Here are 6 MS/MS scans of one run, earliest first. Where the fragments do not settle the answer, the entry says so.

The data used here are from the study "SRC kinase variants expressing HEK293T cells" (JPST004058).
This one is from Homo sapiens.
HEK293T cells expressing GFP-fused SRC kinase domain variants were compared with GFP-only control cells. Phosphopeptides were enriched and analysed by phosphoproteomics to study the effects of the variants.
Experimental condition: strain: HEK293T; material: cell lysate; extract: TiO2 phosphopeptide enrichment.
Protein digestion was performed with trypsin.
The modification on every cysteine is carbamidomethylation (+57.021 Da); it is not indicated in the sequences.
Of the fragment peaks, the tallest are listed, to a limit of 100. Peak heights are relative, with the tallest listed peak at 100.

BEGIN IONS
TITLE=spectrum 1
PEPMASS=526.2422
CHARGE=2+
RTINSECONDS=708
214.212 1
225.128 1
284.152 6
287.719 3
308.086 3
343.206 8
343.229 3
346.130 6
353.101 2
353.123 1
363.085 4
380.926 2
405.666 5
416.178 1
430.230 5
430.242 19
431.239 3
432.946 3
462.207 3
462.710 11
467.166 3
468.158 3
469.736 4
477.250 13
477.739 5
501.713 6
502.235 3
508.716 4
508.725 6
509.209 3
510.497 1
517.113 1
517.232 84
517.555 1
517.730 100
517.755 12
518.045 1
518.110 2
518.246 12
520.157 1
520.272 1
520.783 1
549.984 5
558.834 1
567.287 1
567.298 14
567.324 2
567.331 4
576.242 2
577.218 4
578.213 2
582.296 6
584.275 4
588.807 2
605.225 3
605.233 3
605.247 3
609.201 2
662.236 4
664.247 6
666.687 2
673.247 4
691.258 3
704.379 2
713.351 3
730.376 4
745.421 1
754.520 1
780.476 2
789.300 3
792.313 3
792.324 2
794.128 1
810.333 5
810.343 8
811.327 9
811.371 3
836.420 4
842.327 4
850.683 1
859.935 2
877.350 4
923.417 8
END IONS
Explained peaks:
225.13: b2-NH3
284.15: y5++
343.21: y3
346.13: b5-H2O++
405.67: y6++
430.24: y4
462.21: y7++
467.17: b3-H2O
468.16: b3-NH3
477.25: prec-H3PO4++
517.23: prec-H2O++
517.73: prec-NH3++
567.30: y5
691.26: b5-H2O
789.30: b6-NH3
792.32: y6-H2O
810.33: y6
877.35: b7
923.42: y7
Possible sequences: {"QLY(ph)HSPAR": 0.99}
Mods: phosphorylation on Y3
Theoretical neutral mass: 1050.4648 Da
Explained intensity: 57%
Peptide ends: one end was not made by the enzyme

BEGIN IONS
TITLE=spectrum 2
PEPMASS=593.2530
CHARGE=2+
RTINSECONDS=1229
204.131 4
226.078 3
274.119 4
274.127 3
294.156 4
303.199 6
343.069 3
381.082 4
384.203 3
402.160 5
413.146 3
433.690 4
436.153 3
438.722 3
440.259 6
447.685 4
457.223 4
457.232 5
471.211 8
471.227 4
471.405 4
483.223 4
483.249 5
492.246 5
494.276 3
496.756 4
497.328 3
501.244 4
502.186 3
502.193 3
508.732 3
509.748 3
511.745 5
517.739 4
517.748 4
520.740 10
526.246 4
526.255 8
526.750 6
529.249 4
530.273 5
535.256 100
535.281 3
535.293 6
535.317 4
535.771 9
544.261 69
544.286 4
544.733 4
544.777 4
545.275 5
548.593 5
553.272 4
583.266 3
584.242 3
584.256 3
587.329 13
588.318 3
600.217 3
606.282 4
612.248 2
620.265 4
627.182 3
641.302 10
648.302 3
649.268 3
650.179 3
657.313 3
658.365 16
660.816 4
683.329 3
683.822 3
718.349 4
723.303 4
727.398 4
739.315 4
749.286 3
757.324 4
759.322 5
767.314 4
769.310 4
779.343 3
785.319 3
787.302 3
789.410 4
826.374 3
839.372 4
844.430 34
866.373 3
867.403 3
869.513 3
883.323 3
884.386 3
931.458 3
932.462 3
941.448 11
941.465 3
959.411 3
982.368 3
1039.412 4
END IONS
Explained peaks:
204.13: y2
294.16: internal HVG
303.20: y3
381.08: b4-H2O
384.20: internal FHV
440.26: y4
457.23: y9-H2O++
471.21: b10-H3PO4++
501.24: y10-NH3++
509.75: y10++
544.26: prec-H3PO4++
584.24: prec-H2O++
587.33: y5
658.37: y6
785.32: b8-H3PO4
844.43: y8
884.39: b9-H3PO4
931.46: y9
932.46: y9 13C
982.37: b9
Possible sequences: {"S(ph)SSGEAFHVGK": 0.95}
Mods: phosphorylation on S1
Theoretical neutral mass: 1184.4863 Da
Explained intensity: 32%
Peptide ends: one end was not made by the enzyme

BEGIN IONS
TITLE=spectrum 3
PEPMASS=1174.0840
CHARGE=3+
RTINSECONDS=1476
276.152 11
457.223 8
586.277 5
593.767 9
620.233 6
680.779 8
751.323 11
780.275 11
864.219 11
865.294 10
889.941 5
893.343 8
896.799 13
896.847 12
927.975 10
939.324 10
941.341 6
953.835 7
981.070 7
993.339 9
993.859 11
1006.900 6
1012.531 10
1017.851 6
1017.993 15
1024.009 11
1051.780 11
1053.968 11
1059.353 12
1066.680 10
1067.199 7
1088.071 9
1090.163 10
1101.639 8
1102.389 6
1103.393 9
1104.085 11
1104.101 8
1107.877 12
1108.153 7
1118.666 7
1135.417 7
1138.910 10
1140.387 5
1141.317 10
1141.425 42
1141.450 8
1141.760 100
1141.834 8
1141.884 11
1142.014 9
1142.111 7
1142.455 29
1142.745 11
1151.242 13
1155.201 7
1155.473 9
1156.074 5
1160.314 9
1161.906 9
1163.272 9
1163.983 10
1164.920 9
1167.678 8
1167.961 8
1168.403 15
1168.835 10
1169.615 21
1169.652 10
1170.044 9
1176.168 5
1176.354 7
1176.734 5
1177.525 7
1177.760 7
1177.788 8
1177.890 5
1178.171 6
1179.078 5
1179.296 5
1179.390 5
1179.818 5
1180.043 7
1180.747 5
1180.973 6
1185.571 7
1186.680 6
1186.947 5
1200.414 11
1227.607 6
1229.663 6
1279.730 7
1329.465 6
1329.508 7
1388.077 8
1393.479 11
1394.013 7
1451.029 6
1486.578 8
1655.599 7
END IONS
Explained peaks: none
Possible sequences: no peptide assigned

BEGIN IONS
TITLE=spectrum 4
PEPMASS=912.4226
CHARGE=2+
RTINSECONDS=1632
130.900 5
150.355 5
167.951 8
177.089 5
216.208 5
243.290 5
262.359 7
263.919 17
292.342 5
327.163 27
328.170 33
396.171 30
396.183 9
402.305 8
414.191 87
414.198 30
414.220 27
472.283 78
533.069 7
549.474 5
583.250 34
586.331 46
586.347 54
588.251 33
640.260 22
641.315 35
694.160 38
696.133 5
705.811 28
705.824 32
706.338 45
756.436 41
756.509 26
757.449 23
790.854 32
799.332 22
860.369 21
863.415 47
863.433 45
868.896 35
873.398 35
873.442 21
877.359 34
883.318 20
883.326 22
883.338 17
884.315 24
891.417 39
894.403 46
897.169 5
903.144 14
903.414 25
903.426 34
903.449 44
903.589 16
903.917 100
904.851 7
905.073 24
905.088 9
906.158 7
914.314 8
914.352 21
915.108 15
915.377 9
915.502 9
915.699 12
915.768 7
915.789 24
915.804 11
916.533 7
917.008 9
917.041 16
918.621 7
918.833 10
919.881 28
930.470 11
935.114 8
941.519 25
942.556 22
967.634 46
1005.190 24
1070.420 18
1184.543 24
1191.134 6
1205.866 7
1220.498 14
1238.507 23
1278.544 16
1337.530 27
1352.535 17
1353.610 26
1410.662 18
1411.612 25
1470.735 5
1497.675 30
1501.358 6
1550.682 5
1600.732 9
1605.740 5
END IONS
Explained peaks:
327.16: b3
396.18: b4-H2O
414.20: b4
472.28: y4
586.33: y5
705.82: y12++
756.44: y7
790.85: y14-H2O++
863.43: prec-H3PO4++
883.33: b7
903.41: prec-H2O++
903.92: prec-NH3++
941.52: y9
1184.54: y10
1220.50: b11-H2O
1238.51: b11
1352.54: b12
1497.68: y13
Possible sequences: {"PQTSPEY(ph)GQGINPISR": 0.80, "anything else": 0.20}

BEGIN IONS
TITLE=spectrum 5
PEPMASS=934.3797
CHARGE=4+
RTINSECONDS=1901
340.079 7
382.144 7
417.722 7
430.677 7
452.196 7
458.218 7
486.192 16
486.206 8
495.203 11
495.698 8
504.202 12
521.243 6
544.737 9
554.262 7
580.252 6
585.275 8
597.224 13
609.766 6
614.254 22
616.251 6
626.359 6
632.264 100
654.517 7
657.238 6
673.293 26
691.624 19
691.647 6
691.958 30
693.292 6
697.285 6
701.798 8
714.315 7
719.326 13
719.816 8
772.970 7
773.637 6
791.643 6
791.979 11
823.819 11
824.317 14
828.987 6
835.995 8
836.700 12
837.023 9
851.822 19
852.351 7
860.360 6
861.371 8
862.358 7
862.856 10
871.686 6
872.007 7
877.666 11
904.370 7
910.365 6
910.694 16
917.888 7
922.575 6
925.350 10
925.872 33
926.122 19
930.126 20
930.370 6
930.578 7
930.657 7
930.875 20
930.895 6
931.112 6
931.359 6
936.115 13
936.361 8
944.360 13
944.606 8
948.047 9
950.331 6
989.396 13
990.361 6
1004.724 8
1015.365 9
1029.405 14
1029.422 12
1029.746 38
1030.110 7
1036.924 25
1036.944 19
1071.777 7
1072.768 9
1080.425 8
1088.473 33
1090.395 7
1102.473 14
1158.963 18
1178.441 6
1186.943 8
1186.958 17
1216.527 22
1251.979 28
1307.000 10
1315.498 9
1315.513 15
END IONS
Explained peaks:
417.72: y8-H2O++
486.19: b6-H2O
504.20: b6
614.25: b7-H2O
626.36: y6
632.26: b7
691.62: y20+++
691.96: y20+++ 13C
719.33: y13++
791.64: y22+++
791.98: y22+++ 13C
862.86: y16++
910.37: y25+++
910.69: y25+++ 13C
925.87: y18-H2O++
1036.92: y20++
1178.44: y22-NH3++
1186.96: y22++
1307.00: y24-NH3++
1315.51: y24++
Possible sequences: {"QGSGSSQPM(ox)EVQEGY(ph)GFGSGDDPY(ph)SSAEPHVSGVK with an M+1 precursor": 0.70, "anything else": 0.30}

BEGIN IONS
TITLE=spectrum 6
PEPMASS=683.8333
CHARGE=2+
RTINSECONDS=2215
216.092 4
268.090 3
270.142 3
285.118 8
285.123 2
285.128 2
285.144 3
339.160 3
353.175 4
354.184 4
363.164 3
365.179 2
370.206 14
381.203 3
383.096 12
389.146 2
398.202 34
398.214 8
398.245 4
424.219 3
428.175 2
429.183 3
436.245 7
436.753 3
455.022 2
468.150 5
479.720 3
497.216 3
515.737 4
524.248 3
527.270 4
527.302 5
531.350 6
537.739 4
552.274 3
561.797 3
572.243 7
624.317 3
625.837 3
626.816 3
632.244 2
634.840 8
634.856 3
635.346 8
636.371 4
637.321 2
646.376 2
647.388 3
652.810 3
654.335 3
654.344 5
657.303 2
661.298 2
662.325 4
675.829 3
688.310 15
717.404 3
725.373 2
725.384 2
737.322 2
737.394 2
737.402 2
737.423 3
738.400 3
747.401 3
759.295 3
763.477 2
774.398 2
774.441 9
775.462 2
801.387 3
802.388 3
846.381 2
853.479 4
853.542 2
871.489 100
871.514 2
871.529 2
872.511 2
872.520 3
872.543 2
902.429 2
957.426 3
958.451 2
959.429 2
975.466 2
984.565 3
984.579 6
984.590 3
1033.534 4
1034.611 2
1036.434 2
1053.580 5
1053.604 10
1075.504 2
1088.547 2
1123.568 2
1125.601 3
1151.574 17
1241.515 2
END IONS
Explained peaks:
285.12: b3-H3PO4
383.10: b3
398.20: b4-H3PO4
428.18: internal PGADS
436.25: y9++
527.30: y11-H3PO4++
531.35: y5
552.27: b6-H3PO4
632.24: b6-H2O
634.84: prec-H3PO4++
635.35: prec-H3PO4++ 13C
646.38: y6
717.40: y7
774.44: y8
853.48: y9-H2O
871.49: y9
984.58: y10
1036.43: b10
1053.60: y11-H3PO4
1151.57: y11
Possible sequences: {"SQS(ph)LPGADSLLAK": 0.98}
Mods: phosphorylation on S3
Theoretical neutral mass: 1365.6541 Da
Explained intensity: 49%